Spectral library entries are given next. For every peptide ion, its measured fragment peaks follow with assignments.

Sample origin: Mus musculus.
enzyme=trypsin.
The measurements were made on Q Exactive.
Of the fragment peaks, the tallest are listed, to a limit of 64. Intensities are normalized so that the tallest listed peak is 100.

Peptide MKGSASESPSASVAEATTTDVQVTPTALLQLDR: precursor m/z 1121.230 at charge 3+
* (110.071 | 6)
* (120.080 | 6)
* (126.055 | 4)
* (129.102 | 23)
* (136.076 | 7)
* (136.691 | 4)
* (138.055 | 34)
* (168.065 | 6)
* (173.092 | 4) "int(AT)"
* (175.119 | 23) "y1+"
* (178.052 | 4)
* (185.092 | 8) "int(SP)"
* (201.087 | 4) "int(AE)"
* (204.086 | 12)
* (217.081 | 7) "int(SE)"
* (228.134 | 8) "int(VQ)"
* (272.123 | 4) "int(SPS)"
* (274.091 | 7)
* (311.171 | 5)
* (343.164 | 5)
* (403.228 | 6) "y3+"
* (419.174 | 4) "int(TTTD)"
* (490.214 | 5)
* (531.285 | 7) "y4+"
* (644.366 | 15) "y5+"
* (691.307 | 15) "b7+"
* (701.314 | 4) "b15-H2O++"
* (710.321 | 7) "b15++"
* (757.449 | 6) "y6+"
* (778.336 | 23) "b8+"
* (796.381 | 15)
* (828.869 | 5)
* (837.871 | 5) "b18-H2O++"
* (888.401 | 6) "b19-H2O++"
* (909.932 | 12)
* (929.513 | 5)
* (945.929 | 5) "b20-H2O++"
* (996.456 | 12)
* (1026.593 | 100) "y9+"
* (1033.461 | 8) "b11+"
* (1054.502 | 7)
* (1055.004 | 14)
* (1083.585 | 13)
* (1106.206 | 14)
* (1127.643 | 82) "y10+"
* (1129.637 | 12)
* (1144.205 | 18)
* (1201.224 | 46)
* (1219.559 | 17) "b13+"
* (1220.547 | 6)
* (1226.705 | 55) "y11+"
* (1227.687 | 22)
* (1290.589 | 6) "b14+"
* (1354.766 | 45) "y12+"
* (1453.817 | 6) "y13+"
* (1490.648 | 12)
Conf.: 99%

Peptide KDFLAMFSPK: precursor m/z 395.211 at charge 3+
* (101.107 | 7) "a1+"
* (102.055 | 5)
* (103.054 | 3)
* (104.053 | 39) "Imm-M"
* (110.071 | 12)
* (116.070 | 5)
* (120.080 | 100) "Imm-F"
* (127.086 | 10)
* (129.102 | 38) "y1-H2O+"
* (130.065 | 2)
* (130.086 | 17) "y1-NH3+"
* (147.112 | 32) "y1+"
* (155.117 | 8)
* (157.096 | 8) "y3-H2O++"
* (158.092 | 2)
* (159.091 | 7)
* (175.089 | 5)
* (175.118 | 15)
* (183.149 | 8)
* (185.091 | 5) "int(SP)"
* (197.128 | 2)
* (197.165 | 6)
* (201.122 | 8)
* (207.111 | 3) "int(FS-CO)"
* (215.139 | 6)
* (226.118 | 15) "b2-H2O+"
* (226.153 | 19) "y2-H2O+"
* (227.101 | 5) "b2-NH3+"
* (233.164 | 16) "int(FL-CO)"
* (235.107 | 8) "int(FS)"
* (244.128 | 26) "b2+"
* (244.165 | 84) "y2+"
* (251.120 | 7)
* (261.159 | 3) "int(FL)"
* (263.101 | 7) "int(DF)"
* (267.107 | 2)
* (288.201 | 13)
* (295.176 | 2)
* (313.185 | 3) "y3-H2O+"
* (315.166 | 12)
* (331.196 | 31) "y3+"
* (339.200 | 2)
* (357.210 | 6)
* (359.716 | 2)
* (362.180 | 2)
* (373.185 | 11) "b3-H2O+"
* (376.185 | 3) "int(DFL)"
* (380.191 | 3)
* (391.196 | 24) "b3+"
* (417.245 | 11)
* (428.245 | 2)
* (460.254 | 13) "y4-H2O+"
* (462.233 | 6) "y8-NH3++"
* (476.281 | 2) "a4+"
* (478.265 | 22) "y4+"
* (486.269 | 2) "b4-H2O+"
* (504.278 | 13) "b4+"
* (530.331 | 9)
* (547.320 | 7) "a5+"
* (575.315 | 12) "b5+"
* (590.322 | 2)
* (609.303 | 12) "y5+"
* (680.335 | 6) "y6+"
* (712.355 | 4)
Conf.: 99%